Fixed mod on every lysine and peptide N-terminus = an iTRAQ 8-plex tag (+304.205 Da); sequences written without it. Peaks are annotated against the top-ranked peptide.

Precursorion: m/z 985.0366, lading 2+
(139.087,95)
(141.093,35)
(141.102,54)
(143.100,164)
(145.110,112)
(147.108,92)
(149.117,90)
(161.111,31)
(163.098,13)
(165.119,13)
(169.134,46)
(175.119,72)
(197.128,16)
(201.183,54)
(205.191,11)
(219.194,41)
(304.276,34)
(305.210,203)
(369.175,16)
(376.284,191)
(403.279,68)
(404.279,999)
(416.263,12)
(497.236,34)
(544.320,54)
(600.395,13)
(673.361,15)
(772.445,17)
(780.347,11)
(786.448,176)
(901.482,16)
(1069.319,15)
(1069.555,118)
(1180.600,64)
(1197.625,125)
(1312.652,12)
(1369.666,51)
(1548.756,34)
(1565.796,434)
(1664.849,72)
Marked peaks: 175.119 -> y1, 416.263 -> y3, 544.320 -> y4, 673.361 -> y5, 786.448 -> y6, 901.482 -> y7, 1069.555 -> y9, 1197.625 -> y10, 1312.652 -> y11, 1369.666 -> y12, 1565.796 -> y14, 404.279 -> b1, 600.395 -> b3, 772.445 -> b5, 1180.600 -> y10-NH3, 1548.756 -> y14-NH3, 1664.849 -> b13-NH3, 376.284 -> a1, 169.134 -> int(PV-CO), 197.128 -> int(PV), 369.175 -> int(PVGD), 497.236 -> int(PVGDQ)
Top candidate: VPVGDQPADIEQQIR
Chance of being right: 99%
Formula: C78[13C]7H141N24[15N]O28
Precursor error: +0.2 ppm
Matched intensity: 70%
Cleavages seen: 11 of 14

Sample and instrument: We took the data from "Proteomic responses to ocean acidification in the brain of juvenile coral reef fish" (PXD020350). The sample material stems from Acanthochromis polyacanthus. Sample conditions: material: whole brain; time: juvenile, 5 weeks old; extract: protein, tryptic peptides, SCX fractionated; mixed channels: control and elevated CO2 (short-term, long-term, inter-generational) for sensitive and tolerant parental phenotypes. The peptides come from proteins digested with trypsin. Analysis was carried out on Q Exactive HF.